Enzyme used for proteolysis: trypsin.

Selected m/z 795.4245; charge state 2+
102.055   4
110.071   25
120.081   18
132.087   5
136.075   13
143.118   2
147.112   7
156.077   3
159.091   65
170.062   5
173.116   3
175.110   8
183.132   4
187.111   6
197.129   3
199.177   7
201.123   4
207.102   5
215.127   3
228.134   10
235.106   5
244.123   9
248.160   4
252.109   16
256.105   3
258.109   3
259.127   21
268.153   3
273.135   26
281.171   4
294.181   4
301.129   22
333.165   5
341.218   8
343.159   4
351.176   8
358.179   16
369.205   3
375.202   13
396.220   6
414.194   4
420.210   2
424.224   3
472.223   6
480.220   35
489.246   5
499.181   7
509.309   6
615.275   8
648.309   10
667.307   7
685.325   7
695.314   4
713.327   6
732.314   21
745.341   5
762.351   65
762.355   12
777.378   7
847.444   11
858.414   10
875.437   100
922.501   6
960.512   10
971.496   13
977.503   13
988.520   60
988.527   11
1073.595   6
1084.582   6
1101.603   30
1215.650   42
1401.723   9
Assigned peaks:
375.202  y3 +WGL
489.246  y4 +N
252.109  b2 +HN
351.176  b3 +V
480.220  b4 +E
648.309  b6 +PA
762.355  b7 +N
875.437  b8 +I
988.520  b9 +L
1101.603  b10 +I
1215.650  b11 +N
1401.723  b12 +W
472.223  y4-NH3
333.165  b3-H2O
858.414  b8-NH3
971.496  b9-NH3
1084.582  b10-NH3
847.444  a8
228.134  int(NI)
273.135  int(NW-CO)
301.129  int(NW)
341.218  int(NIL)
343.159  int(NVE)
509.309  int(PANIL)
102.055  imm E
110.071  imm H
159.091  imm W
Rank 1: HNVEPANILINWGL - very strong
Mods: none | Error: -1.1 ppm | Cleavages seen: 10 of 13 | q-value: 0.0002 | Measured neutral mass: 1588.834 Da | Cleavage: one end was not made by the enzyme